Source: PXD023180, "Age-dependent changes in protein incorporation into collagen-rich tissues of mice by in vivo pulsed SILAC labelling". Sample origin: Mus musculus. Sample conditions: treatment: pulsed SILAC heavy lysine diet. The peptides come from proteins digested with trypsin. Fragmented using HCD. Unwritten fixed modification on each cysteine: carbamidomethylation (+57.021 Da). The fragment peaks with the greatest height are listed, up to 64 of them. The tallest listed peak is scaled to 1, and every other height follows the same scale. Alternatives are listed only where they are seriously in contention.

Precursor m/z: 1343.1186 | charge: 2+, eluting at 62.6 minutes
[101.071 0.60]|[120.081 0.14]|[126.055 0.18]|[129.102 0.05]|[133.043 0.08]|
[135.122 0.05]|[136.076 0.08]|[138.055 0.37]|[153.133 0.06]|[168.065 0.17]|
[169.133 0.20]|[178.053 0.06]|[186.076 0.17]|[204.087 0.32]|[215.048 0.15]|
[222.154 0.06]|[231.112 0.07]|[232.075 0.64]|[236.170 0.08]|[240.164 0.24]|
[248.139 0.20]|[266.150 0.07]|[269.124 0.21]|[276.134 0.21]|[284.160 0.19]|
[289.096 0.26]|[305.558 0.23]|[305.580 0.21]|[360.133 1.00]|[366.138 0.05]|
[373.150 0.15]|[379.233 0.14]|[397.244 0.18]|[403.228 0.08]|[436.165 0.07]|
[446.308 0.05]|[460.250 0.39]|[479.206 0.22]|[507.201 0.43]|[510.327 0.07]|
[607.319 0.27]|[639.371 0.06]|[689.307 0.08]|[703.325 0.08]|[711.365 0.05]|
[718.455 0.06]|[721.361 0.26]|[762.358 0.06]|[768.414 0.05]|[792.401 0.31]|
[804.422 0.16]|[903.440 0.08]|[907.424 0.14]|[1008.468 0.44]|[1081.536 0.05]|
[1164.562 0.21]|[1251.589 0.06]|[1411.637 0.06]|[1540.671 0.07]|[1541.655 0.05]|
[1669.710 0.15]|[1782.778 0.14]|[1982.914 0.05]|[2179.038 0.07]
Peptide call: ACQFPVSLLEECSGVTDANFGYSK[Label:13C(6)]
Estimated confidence: 99%
Other candidates: n/a
Elemental formula: C110[13C]6H175N29O40S2
From protein: Sodium/potassium-transporting ATPase subunit beta-3 (Atp1b3, P97370)
Location: 143-166
Organism: Mus musculus
Measured neutral mass: 2684.223 Da
Order not shown by the fragments: A1-C2, P5-V6, S7-L8, G14-V15
Peak assignments:
  101.071 imm. Q
  120.081 imm. F
  133.043 imm. C(cam)
  135.122 y1-H2O
  136.076 imm. Y
  153.133 y1
  222.154 y2-H2O
  232.075 b2
  240.164 y2
  248.139 int(QF-CO)
  266.150 int(PVS-H2O)
  276.134 int(QF)
  284.160 int(PVS)
  289.096 int(CQ)
  360.133 b3
  397.244 int(PVSL)
  403.228 y3
  436.165 int(CQF)
  460.250 y4
  479.206 a4
  507.201 b4
  510.327 int(PVSLL)
  607.319 y5
  639.371 int(PVSLLE)
  703.325 b6
  721.361 y6
  792.401 y7
  903.440 b8
  907.424 y8
  1008.468 y9
  1164.562 y11
  1251.589 y12
  1411.637 y13
  1540.671 y14
  1541.655 y14 13C
  1669.710 y15
  1782.778 y16
  1982.914 y18
  2179.038 y20